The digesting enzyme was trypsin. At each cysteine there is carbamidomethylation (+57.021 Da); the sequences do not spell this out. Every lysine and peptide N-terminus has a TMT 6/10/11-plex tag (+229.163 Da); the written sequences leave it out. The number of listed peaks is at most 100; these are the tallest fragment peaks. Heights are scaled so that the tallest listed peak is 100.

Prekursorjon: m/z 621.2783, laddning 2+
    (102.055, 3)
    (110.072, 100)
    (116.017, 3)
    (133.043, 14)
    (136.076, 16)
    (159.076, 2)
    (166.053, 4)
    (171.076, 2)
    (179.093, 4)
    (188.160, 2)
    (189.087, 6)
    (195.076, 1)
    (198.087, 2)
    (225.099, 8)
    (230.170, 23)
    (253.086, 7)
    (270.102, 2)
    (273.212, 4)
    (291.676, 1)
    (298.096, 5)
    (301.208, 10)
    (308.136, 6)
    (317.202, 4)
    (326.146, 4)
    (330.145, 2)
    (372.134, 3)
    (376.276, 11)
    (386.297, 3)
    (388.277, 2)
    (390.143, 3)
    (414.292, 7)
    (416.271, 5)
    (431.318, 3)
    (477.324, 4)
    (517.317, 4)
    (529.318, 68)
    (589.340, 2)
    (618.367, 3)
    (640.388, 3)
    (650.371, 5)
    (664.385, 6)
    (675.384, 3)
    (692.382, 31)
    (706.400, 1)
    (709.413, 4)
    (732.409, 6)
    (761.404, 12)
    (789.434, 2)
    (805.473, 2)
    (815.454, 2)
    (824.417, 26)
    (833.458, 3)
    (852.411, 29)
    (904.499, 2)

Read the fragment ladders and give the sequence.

The neutral mass is 1240.542 Da for the 2+ precursor at m/z 621.2783.

From the C-terminus, the y series, with water plus one proton (19.018) as its origin:
y1 166.053: +147.035 = M(+15.99)
y2 253.086: +87.033 = S
y3 390.143: +137.057 = H
MH+ exceeds the last y ion by 851.41, corresponding to a gap of unknown composition

We read the b series from the N-terminus, starting from a proton (1.007):
b1 301.208: +300.201 = A with the terminal +229.16
b2 414.292: +113.084 = L/I
b3 529.318: +115.026 = D
b4 692.382: +163.064 = Y
b5 852.411: +160.029 = C(+57.02)
From the last b ion to the whole peptide (MH+ - H2O): 371.13 = a gap of unknown composition

Result: ALDYCHSM[+15.9949], 1240.542 Da (calculated). Caveat: nothing in these steps tells L from I.

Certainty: very high
Peak identities:
166.053,y1
253.086,y2
390.143,y3
301.208,b1
414.292,b2
529.318,b3
692.382,b4
852.411,b5
102.055,y1-CH4SO
189.087,y2-CH4SO
326.146,y3-CH4SO
372.134,y3-H2O
273.212,a1
386.297,a2
664.385,a4
824.417,a5
225.099,HS internal
270.102,CH-CO internal
298.096,CH internal
110.072,imm H
133.043,imm C(cam)
136.076,imm Y
230.170,whole tag